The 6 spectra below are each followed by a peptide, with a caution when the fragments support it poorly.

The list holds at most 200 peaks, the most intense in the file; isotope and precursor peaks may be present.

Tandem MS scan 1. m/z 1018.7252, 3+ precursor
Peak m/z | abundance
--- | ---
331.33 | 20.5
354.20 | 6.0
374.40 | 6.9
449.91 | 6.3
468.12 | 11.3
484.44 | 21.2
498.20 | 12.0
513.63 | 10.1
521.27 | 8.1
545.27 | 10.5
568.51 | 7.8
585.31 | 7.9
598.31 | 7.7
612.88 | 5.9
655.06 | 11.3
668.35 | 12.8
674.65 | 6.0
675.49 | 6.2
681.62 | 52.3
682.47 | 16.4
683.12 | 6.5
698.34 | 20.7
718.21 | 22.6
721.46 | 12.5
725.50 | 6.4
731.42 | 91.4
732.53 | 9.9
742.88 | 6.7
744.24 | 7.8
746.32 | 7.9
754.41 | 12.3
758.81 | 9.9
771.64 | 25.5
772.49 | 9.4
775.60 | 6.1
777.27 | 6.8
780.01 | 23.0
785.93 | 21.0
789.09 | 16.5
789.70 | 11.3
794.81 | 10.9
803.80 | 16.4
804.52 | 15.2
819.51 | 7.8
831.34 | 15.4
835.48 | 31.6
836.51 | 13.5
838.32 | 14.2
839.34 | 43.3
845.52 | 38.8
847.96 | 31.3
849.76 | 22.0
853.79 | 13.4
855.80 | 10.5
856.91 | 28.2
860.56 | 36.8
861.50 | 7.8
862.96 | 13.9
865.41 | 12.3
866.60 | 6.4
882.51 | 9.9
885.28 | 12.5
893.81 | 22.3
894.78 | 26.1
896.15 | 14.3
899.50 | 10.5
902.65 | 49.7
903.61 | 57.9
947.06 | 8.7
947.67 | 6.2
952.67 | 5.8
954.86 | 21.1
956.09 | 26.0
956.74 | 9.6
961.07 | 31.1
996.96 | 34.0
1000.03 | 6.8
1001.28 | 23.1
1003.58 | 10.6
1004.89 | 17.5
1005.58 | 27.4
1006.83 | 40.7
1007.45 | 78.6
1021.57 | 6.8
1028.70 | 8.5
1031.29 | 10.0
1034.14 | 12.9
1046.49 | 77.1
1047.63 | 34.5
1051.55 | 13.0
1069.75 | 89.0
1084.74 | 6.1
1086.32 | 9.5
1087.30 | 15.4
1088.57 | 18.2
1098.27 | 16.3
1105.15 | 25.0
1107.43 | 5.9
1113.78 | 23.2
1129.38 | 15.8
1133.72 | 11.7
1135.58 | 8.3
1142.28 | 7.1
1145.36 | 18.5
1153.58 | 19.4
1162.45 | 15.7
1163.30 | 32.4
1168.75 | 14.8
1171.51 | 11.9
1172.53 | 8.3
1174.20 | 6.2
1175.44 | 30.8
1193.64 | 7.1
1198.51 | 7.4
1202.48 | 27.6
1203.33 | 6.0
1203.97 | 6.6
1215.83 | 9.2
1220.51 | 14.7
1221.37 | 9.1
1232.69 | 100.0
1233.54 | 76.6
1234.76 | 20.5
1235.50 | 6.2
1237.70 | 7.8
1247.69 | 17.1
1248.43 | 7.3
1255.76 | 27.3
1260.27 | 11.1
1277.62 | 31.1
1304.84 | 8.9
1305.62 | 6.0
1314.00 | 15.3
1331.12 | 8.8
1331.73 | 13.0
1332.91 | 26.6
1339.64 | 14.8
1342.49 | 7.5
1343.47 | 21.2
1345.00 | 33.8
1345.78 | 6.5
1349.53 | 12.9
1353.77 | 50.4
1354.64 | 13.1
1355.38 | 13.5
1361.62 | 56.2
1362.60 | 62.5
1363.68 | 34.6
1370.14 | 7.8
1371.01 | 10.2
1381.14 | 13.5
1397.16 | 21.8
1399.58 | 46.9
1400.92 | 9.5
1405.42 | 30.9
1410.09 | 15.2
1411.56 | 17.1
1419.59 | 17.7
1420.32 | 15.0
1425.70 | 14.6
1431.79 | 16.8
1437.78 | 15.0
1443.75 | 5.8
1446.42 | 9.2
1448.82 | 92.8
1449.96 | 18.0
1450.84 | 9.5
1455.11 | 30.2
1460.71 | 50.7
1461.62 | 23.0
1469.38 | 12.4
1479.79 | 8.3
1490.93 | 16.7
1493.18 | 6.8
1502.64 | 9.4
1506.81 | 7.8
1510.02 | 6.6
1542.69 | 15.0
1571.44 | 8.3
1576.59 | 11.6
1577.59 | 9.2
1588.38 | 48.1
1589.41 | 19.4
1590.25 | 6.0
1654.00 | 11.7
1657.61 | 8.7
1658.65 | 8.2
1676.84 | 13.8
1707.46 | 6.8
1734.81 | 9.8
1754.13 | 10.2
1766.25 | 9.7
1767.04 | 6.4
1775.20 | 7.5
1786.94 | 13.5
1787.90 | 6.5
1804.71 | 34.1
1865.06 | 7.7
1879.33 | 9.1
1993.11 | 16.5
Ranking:
  EQNGGEHS(ph)GEDEEQSEGEEGEGEDVLAK: 98%
Formula: C116H177N34O61P; Precursor neutral mass: 3053.154 Da
Ion assignments:
y12: 1232.69
y14: 1448.82
y7: 731.42
b19^2+: 1069.75
b10-98: 1007.45
y10: 1046.49
y12 13C: 1233.54
b25^2+: 1362.60
y13: 1361.62
y13^2+: 681.62
b25-18^2+: 1353.77
y8: 860.56
y10 13C: 1047.63
y11: 1175.44
b11-18: 1202.48
b23^2+: 1255.76
b18-98^2+: 956.09
y3: 331.33
y14 13C: 1449.96
b18^2+: 1004.89
y15^2+: 789.09
b14^2+: 803.80
b20^2+: 1098.27
b21^2+: 1162.45
b11 or y22^2+: 1220.51
b16-98^2+: 862.96
b12: 1349.53
y9-18: 899.50
y5: 545.27
y7 13C: 732.53
b26-98^2+: 1370.14
y8 13C: 861.50
b6-17: 598.31
b22-98^2+: 1142.28
b12^2+: 675.49
b3-18: 354.20

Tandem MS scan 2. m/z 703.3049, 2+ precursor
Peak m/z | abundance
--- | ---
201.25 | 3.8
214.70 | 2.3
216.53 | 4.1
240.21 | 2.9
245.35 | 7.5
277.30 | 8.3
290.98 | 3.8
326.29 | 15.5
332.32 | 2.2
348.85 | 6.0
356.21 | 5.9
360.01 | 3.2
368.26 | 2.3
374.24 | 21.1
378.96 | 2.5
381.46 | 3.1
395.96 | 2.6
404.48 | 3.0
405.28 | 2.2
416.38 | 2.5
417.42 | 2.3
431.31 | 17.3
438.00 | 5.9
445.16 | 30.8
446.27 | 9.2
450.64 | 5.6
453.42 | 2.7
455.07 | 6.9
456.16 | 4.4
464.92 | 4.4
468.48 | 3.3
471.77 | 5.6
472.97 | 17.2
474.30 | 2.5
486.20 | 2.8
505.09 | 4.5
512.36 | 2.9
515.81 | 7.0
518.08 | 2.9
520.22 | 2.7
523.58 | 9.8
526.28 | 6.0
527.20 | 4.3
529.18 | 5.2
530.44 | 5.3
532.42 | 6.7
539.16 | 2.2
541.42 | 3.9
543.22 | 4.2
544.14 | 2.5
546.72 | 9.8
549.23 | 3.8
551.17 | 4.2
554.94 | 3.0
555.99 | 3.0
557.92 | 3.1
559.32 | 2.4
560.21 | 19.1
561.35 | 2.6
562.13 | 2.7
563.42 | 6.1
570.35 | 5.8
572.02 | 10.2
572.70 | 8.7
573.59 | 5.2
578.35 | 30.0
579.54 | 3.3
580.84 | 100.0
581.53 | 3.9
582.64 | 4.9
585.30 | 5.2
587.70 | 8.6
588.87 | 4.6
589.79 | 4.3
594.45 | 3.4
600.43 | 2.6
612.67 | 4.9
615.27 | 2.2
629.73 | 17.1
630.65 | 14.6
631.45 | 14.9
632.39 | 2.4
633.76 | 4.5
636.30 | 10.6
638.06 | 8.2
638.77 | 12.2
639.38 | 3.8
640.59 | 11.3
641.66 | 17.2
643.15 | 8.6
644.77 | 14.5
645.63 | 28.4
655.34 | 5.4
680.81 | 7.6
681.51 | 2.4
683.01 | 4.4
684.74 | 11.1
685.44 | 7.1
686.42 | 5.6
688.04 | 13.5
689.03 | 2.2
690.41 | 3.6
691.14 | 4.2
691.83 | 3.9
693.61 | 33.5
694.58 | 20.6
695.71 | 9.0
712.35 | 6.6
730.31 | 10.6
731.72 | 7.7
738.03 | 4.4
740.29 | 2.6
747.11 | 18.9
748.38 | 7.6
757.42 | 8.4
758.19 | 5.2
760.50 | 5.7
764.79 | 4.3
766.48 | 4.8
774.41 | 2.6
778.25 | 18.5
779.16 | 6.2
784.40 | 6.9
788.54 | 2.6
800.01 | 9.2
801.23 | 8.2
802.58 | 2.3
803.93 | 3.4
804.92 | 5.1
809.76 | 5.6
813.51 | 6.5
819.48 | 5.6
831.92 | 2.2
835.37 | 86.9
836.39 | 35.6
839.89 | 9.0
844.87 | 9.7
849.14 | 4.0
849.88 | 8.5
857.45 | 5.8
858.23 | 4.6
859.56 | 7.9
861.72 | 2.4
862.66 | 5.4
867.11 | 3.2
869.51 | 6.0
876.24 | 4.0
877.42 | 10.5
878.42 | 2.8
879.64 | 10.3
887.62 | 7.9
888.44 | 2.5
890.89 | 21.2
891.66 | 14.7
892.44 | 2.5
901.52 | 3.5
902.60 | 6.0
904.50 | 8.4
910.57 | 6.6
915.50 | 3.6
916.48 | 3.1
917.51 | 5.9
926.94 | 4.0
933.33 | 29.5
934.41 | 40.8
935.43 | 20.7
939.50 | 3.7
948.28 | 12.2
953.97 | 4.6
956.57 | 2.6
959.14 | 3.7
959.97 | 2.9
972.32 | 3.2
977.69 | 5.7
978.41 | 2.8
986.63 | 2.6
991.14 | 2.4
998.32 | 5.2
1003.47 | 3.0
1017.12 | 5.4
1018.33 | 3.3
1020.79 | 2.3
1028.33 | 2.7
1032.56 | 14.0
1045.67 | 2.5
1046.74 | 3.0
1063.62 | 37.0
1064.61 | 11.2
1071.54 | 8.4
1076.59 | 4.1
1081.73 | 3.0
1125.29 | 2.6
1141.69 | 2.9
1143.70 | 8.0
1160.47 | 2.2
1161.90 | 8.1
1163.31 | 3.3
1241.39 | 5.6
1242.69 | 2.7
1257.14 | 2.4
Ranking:
  FPEVGEAFAS(ph)GSK: 55%
  FPEVGEAFASGS(ph)K: 45%
Too few site-determining ions to place the modification firmly.
Precursor neutral mass: 1404.595 Da
Ion assignments (top candidate):
y12-98^2+: 580.84
y9-98: 835.37
y10-98: 934.41
y11-98: 1063.62
y9-98 13C: 836.39
a4: 445.16
y6-98: 578.35
y9: 933.33
b3 or y7^2+: 374.24
y10-98 13C: 935.43
y7: 747.11
y8-98: 778.25
y5-98: 431.31
b4: 472.97
y12^2+: 629.73
y10: 1032.56
b9: 948.28
y11-98 13C: 1064.61
b7: 730.31
b8: 877.42
y8-98 13C: 779.16
y5: 529.18
y8: 876.24
y3: 290.98
y6-98 13C: 579.54
y4-98: 360.01
b8 13C: 878.42
y12-98: 1160.47

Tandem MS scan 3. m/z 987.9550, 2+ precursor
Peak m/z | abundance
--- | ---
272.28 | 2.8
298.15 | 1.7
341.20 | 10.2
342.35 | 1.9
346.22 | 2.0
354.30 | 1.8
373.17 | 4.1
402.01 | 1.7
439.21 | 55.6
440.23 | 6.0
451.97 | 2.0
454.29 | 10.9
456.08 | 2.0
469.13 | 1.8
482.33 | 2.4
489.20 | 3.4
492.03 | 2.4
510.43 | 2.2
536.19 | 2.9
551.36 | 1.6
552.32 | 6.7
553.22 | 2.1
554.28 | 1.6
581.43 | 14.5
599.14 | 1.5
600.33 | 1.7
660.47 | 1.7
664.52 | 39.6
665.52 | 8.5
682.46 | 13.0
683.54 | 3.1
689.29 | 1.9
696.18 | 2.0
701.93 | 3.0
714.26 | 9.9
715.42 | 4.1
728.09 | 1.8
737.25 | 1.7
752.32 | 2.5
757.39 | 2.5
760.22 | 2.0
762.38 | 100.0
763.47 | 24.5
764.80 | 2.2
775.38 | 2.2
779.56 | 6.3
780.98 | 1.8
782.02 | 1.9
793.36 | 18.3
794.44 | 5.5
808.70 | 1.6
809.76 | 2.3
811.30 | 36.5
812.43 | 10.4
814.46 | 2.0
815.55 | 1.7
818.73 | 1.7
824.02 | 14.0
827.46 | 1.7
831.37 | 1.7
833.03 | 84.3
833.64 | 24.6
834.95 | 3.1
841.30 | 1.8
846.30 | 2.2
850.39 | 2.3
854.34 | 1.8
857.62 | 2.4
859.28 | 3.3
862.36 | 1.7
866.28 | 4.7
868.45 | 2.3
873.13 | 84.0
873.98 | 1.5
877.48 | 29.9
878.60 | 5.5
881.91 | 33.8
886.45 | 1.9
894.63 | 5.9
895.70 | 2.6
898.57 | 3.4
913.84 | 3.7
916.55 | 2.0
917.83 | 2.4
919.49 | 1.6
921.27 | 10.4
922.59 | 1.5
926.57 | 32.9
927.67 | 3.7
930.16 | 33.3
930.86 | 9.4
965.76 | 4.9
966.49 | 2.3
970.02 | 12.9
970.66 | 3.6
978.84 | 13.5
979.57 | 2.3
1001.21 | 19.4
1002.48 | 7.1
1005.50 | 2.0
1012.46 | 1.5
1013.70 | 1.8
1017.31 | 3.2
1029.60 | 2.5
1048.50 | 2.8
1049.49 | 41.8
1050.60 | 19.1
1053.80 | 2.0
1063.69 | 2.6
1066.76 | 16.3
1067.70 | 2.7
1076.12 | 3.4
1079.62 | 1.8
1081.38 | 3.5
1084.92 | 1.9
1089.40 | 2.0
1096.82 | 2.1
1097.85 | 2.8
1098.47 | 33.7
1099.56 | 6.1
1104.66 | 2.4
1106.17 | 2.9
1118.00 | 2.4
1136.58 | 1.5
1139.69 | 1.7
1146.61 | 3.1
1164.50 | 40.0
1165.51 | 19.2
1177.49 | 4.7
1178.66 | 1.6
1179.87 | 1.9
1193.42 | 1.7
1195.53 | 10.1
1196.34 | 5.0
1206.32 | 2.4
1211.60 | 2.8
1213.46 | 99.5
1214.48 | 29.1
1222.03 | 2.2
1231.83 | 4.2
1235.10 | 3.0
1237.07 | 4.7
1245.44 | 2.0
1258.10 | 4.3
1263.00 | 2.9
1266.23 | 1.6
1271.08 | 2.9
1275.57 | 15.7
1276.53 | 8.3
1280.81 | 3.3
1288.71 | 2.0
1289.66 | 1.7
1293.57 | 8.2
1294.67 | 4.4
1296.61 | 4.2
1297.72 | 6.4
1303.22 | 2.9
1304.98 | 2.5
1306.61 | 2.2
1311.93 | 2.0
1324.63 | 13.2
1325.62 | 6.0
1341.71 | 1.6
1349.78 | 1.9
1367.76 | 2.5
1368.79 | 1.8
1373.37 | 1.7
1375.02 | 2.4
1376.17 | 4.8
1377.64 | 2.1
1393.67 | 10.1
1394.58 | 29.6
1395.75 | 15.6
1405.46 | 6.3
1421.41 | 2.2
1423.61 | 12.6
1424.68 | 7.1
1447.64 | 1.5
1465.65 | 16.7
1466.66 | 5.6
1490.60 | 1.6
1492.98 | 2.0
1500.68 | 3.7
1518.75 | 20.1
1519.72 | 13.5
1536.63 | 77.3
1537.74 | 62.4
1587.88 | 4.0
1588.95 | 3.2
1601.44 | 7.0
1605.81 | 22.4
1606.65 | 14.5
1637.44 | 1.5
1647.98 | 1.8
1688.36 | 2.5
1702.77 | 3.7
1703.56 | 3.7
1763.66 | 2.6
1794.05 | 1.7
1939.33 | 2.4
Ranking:
  VLPEAATEDGDDPLLS(ph)PR: 99%
Formula: C81H132N21O34P; Precursor neutral mass: 1973.895 Da
Ion assignments:
y6: 762.38
b12: 1213.46
y16-98^2+: 833.03
y14: 1536.63
y14 13C: 1537.74
y3 or b4: 439.21
y9: 1049.49
y10: 1164.50
b8: 811.30
y16^2+: 881.91
b11: 1098.47
b9: 926.57
y7: 877.48
y12: 1394.58
b12 13C: 1214.48
y15^2+: 833.64
y6 13C: 763.47
b16-98: 1605.81
b15-18: 1518.75
y10 13C: 1165.51
y9 13C: 1050.60
b8-18: 793.36
y13: 1465.65
y11-18: 1275.57
y12 13C: 1395.75
b16-98 13C: 1606.65
b6: 581.43
parent-18^2+: 978.84
b15-18 13C: 1519.72
b7: 682.46
b14: 1423.61
y4-98: 454.29
b8 13C: 812.43
y3-98: 341.20
y11-98 or b12-18: 1195.53
y11: 1293.57
b14 13C: 1424.68
y4: 552.32
y7-98: 779.56
b11 13C: 1099.56
y13 13C: 1466.66
y7 13C: 878.60
b8-18 13C: 794.44
y11 13C: 1294.67
y12-98: 1296.61
b9 13C: 927.67
b17-98: 1702.77
b7 13C: 683.54
y2: 272.28
y13-98: 1367.76
a5: 482.33
b5: 510.43
y4 13C: 553.22
y12-17: 1377.64
y13-98 13C: 1368.79

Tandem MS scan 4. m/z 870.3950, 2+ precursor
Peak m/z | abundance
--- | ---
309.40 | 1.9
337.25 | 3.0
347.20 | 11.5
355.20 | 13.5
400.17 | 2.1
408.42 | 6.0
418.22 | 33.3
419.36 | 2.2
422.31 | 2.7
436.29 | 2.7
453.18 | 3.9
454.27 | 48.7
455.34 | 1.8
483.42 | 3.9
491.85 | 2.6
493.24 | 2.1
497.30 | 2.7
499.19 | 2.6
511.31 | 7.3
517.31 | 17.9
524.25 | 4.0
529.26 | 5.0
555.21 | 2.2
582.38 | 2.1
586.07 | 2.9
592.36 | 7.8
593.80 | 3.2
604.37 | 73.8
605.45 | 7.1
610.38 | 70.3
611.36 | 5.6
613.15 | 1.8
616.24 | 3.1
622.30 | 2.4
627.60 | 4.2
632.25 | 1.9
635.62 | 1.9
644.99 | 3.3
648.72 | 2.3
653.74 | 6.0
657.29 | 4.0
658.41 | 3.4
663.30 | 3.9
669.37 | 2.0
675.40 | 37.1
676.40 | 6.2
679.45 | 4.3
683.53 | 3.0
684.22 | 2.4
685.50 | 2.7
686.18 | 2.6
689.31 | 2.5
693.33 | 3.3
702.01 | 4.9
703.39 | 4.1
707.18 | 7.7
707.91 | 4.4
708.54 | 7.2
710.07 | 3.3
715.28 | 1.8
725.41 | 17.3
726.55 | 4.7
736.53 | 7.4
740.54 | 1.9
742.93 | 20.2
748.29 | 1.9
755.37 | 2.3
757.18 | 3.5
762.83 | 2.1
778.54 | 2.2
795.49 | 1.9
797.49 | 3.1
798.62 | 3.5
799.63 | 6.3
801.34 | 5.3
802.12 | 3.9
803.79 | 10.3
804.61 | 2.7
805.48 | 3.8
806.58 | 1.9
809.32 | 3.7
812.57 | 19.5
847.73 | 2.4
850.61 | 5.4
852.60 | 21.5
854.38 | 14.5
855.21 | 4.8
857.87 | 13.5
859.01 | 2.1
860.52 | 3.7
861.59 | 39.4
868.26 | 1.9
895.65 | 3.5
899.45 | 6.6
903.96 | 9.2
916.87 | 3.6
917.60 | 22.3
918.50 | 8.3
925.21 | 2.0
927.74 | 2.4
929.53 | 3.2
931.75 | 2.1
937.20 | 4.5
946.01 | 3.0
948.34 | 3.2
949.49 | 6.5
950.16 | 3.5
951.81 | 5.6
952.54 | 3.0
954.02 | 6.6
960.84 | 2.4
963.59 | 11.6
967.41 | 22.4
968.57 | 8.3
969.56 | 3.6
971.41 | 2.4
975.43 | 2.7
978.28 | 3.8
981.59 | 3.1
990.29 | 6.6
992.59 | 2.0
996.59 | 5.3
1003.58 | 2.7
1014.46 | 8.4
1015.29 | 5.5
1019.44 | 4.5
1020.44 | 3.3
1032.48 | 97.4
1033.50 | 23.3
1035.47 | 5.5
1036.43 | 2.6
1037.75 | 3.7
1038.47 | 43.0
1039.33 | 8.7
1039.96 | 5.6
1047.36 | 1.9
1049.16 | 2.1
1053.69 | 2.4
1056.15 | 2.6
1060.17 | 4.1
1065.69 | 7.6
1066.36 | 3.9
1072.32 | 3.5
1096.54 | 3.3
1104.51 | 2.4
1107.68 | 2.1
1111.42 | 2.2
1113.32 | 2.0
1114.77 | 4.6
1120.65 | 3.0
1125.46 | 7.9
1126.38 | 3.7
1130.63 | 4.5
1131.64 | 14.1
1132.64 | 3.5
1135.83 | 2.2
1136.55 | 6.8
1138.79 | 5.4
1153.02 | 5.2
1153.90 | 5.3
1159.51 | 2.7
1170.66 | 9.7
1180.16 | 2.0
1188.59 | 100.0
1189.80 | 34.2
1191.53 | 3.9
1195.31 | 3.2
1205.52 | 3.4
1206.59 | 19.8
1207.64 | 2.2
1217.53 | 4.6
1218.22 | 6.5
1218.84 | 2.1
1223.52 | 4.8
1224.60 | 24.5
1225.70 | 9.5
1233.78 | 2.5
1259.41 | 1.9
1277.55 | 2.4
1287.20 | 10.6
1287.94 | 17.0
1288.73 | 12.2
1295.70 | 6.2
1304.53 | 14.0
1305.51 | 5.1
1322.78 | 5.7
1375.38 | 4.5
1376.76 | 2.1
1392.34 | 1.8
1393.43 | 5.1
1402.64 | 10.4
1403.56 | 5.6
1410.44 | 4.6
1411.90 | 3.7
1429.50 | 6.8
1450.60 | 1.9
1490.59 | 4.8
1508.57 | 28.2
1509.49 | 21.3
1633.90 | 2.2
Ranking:
  LGS(ph)DVGVDELASVADGR: 99%
Formula: C68H115N20O31P; Precursor neutral mass: 1738.775 Da
Ion assignments:
y12: 1188.59
y10: 1032.48
y6: 604.37
b7-98: 610.38
b5-98: 454.27
b11-98: 1038.47
parent-18^2+: 861.59
y7: 675.40
y4: 418.22
b15: 1508.57
b13-98: 1224.60
y10 13C: 1033.50
b10-98: 967.41
y9: 917.60
b15 13C: 1509.49
y5: 517.31
b8-98: 725.41
b9-98: 854.38
y11: 1131.64
b13-18: 1304.53
b4-98: 355.20
y3: 347.20
y14: 1402.64
y12-18: 1170.66
b13-98 13C: 1225.70
b11-98 13C: 1039.33
y10-18: 1014.46
y9 13C: 918.50
b10-98 13C: 968.57
b6-98: 511.31
y6 13C: 605.45
b11: 1136.55
y9-18: 899.45
b14-98: 1295.70
y7 13C: 676.40
y14 13C: 1403.56
b7-98 13C: 611.36
y10-18 13C: 1015.29
b13-18 13C: 1305.51
b9-98 13C: 855.21
b12: 1223.52
b8-98 13C: 726.55
a5: 524.25
b4: 453.18
y11 13C: 1132.64
b12-18: 1205.52
y4 13C: 419.36
b5-98 13C: 455.34

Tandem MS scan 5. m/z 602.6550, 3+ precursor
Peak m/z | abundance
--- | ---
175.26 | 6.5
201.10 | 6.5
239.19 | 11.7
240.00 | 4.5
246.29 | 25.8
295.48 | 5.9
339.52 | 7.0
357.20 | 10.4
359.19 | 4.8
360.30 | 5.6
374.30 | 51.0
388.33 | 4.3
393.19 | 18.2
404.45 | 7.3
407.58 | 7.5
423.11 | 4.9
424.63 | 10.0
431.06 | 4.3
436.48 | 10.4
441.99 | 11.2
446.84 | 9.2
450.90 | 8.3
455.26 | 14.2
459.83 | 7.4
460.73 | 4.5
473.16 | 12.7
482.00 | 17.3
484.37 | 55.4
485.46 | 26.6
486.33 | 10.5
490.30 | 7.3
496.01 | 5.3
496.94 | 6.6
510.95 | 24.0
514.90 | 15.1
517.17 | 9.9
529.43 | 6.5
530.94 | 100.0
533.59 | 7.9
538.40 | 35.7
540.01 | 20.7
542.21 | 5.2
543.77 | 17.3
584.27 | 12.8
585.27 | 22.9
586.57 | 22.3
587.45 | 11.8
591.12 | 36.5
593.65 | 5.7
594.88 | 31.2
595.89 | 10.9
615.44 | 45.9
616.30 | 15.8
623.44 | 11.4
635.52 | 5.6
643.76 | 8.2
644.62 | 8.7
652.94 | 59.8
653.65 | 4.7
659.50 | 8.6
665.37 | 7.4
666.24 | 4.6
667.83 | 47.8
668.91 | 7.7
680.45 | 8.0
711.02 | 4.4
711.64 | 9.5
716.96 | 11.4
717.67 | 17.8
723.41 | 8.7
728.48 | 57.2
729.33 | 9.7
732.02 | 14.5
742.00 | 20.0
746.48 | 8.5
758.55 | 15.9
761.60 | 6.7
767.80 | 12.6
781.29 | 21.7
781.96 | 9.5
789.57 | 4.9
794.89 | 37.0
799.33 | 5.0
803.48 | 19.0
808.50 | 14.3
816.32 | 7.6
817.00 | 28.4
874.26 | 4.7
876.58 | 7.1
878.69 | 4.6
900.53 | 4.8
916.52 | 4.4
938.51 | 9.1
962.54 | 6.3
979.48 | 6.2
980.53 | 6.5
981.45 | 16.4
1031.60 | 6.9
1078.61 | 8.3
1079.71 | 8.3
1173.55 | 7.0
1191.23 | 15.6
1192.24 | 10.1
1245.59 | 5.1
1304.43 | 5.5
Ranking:
  SLSS(ph)PLLQTALLQQAR: 75%
  SLS(ph)SPLLQTALLQQAR: 20%
Too few site-determining ions to place the modification firmly.
Precursor neutral mass: 1804.943 Da
Ion assignments (top candidate):
b10-18^2+: 530.94
b12^2+: 652.94
y6: 728.48
y4-18: 484.37
y3: 374.30
b13-98^2+ or y12-18^2+: 667.83
y5: 615.44
y2: 246.29
b14^2+: 781.29
b10^2+: 540.01
y14^2+: 803.48
y5 13C: 616.30
y9^2+: 514.90
b14-98^2+: 732.02
b8-98: 808.50
b4: 455.26
b15-98^2+: 767.80
b13^2+: 716.96
y8-18^2+: 441.99
b4-98 or y3-17: 357.20
y6 13C: 729.33
b10: 1078.61
y8^2+: 450.90
b7-98: 680.45
b6: 665.37
b2: 201.10
b10-98: 980.53
y1: 175.26
y8: 900.53
y13-98^2+: 711.02

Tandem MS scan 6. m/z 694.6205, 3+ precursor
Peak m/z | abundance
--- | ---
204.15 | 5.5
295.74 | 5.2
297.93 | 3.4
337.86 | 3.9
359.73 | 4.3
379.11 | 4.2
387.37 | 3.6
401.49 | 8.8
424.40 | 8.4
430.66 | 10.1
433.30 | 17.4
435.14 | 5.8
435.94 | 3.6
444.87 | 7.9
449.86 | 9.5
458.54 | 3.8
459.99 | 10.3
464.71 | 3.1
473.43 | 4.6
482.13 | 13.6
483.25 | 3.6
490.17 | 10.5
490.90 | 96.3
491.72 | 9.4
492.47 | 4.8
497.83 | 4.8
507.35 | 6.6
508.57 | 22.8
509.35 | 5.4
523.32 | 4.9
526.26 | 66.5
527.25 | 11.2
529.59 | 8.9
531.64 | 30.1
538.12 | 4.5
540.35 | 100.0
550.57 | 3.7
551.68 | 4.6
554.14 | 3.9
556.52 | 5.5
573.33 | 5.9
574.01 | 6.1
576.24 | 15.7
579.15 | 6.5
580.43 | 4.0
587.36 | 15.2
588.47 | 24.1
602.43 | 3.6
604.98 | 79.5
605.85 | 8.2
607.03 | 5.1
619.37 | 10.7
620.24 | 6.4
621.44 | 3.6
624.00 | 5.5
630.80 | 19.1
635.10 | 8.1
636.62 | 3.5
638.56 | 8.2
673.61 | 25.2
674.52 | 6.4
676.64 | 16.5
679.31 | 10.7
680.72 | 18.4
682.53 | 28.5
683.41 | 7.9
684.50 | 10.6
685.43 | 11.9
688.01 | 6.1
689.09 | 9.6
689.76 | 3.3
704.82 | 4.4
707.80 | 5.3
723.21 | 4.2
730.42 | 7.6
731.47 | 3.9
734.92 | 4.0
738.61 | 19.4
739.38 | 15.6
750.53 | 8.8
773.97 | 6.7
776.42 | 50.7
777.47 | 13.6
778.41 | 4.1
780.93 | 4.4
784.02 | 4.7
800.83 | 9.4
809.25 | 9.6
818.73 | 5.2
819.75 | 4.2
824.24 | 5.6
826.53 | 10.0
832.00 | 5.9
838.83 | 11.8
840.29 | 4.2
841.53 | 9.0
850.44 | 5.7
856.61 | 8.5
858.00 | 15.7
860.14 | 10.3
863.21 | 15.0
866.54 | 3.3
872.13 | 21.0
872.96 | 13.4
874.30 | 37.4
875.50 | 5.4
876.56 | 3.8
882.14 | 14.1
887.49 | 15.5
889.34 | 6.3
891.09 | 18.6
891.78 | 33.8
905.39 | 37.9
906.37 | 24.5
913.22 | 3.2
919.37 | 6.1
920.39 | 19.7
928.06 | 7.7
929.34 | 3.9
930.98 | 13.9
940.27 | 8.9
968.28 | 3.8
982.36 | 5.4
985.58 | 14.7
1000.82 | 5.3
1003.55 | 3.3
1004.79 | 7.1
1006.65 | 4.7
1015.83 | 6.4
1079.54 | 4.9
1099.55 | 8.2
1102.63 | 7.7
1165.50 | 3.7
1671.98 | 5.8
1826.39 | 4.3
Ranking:
  (ac)-AQTHHTM(ox)DVESLS(ph)SSEGK: 80%
  (ac)-AQTHHTM(ox)DVESLSSS(ph)EGK: 10%
  (ac)-AQTHHTM(ox)DVESLSS(ph)SEGK: 5%
  (ac)-AQTHHTM(ox)DVES(ph)LSSSEGK: 5%
Too few site-determining ions to place the modification firmly.
Precursor neutral mass: 2080.840 Da
Ion assignments (top candidate):
b9^2+: 540.35
b8^2+: 490.90
b10^2+: 604.98
b13^3+: 526.26
y8-98: 776.42
y9-98: 905.39
y8: 874.30
b9-18^2+ or b9-17^2+: 531.64
y9-98 13C: 906.37
y16-98^2+: 872.13
b16-98^2+: 891.09
b7^2+: 433.30
y6-98: 576.24
b16-18^2+: 930.98
y8-98 13C: 777.47
y13-98^2+: 684.50
y5-17: 490.17
b15-98^2+: 826.53
b16^2+: 940.27
y10: 1102.63
y5: 507.35
b17-98^2+: 919.37
b14^2+: 832.00
y2: 204.15
b9: 1079.54
b12^2+: 704.82
y9: 1003.55

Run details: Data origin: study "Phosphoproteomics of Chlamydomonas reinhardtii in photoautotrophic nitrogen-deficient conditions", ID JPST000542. The study asks which phosphorylation events depend on the kinase TAR1 in Chlamydomonas reinhardtii under photoautotrophic nitrogen-deficient conditions with air containing 5% CO2. Wild type, the tar1-1 mutant and a third line (C1, probably a complemented line) were sampled at 0, 0.5 and 6 h, with four replicates each, for phosphoproteomics. Cleaved with trypsin. Mass spectrometer used: LTQ Orbitrap. Expect fragment mass errors of up to 0.5 m/z.